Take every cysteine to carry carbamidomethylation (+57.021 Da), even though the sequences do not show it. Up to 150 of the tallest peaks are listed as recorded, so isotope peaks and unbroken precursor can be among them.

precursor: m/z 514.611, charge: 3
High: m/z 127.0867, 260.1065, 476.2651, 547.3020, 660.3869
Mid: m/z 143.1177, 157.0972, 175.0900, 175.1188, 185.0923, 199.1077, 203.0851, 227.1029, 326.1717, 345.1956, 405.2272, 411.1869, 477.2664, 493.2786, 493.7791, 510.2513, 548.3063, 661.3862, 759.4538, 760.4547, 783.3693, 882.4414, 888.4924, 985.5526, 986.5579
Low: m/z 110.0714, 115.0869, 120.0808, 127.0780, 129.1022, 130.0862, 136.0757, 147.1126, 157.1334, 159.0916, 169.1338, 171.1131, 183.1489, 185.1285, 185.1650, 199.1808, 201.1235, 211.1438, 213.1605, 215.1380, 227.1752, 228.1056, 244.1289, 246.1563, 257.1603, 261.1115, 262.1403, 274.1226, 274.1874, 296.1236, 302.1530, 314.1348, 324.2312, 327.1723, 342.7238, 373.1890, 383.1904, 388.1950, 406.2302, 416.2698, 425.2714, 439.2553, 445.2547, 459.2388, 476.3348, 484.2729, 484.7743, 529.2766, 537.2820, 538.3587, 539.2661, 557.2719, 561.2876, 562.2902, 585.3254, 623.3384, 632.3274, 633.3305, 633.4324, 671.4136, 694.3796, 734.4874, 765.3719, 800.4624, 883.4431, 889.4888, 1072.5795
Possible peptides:
#1 AMGLPSPEVLAAMVR - 0.99
Modified residues: none | Molecular formula: C67H116N18O19S2 | Monoisotopic mass: 1540.8106 Da | Explained intensity: 82%
Assigned peaks:
internal-GL-CO: 143.12
internal-PS-CO: 157.10
internal-LA-CO: 157.13
internal-GL: 171.11
a2: 175.09
y1: 175.12
internal-LP-CO: 183.15
internal-PS: 185.09
internal-LA: 185.13
internal-VL-CO: 185.17
internal-PE-CO: 199.11
b2: 203.09
internal-LP: 211.14
internal-VL: 213.16
internal-PE: 227.10
internal-PE iso1: 228.11
y2-NH3: 257.16
b3: 260.11
b3 iso1: 261.11
internal-AAM: 274.12
y2: 274.19
internal-SPE-H2O: 296.12
internal-MGL: 302.15
internal-SPE: 314.13
internal-PEV: 326.17
internal-PEV iso1: 327.17
a4: 345.20
b4: 373.19
y3: 405.23
y3 iso1: 406.23
internal-PSPE: 411.19
internal-PEVL: 439.26
y4-NH3: 459.24
y4: 476.27
y4 iso1: 477.27
y9-H2O²⁺: 484.27
y9-H2O²⁺ iso1: 484.77
y9²⁺: 493.28
y9²⁺ iso1: 493.78
a6: 529.28
b6-H2O: 539.27
y5: 547.30
y5 iso1: 548.31
b6: 557.27
y11²⁺: 585.33
internal-PSPEVL: 623.34
y6: 660.39
y6 iso1: 661.39
y7: 759.45
y7 iso1: 760.45
b8: 783.37
b9: 882.44
b9 iso1: 883.44
y8: 888.49
y8 iso1: 889.49
y9: 985.55
y9 iso1: 986.56
y10: 1072.58

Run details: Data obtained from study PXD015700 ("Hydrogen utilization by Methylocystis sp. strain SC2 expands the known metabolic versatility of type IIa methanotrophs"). Organism of origin: Methylocystis hydrogenophila. Conditions of this sample: strain: SC2; material: cells. Proteins were proteolysed with trypsin. The experiment used Q Exactive as its mass spectrometer.